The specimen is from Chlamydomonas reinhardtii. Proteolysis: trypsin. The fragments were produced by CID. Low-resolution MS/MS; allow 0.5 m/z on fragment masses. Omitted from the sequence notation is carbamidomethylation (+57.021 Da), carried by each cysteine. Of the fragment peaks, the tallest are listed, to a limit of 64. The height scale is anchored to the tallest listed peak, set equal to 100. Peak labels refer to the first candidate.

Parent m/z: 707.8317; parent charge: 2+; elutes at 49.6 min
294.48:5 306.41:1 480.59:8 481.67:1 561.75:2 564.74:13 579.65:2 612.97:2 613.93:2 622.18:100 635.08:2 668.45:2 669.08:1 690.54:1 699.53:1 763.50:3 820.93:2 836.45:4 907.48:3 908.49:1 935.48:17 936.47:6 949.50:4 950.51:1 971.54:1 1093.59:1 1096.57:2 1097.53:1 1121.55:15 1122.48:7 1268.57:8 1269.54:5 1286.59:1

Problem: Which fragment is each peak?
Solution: y8++ = 564.74; y9++ = 622.18; b7+ = 836.45; b8+ = 935.48; b9+ = 1121.55; b10+ = 1268.57; a8+ = 907.48; b8+ M+1 = 936.47; b9+ M+1 = 1122.48; b10+ M+1 = 1269.54

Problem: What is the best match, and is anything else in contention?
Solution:
1) GDDRFNMVWFK (very strong)

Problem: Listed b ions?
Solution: b7, b8, b9 and b10.

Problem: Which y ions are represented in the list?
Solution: y8 and y9.

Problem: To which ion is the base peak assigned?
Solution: Ion y9++ is the peak at m/z 622.18: the last 9 residues (DRFNMVWFK), charge 2+.

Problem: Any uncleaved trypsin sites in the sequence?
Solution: The sequence shows 1: after R4.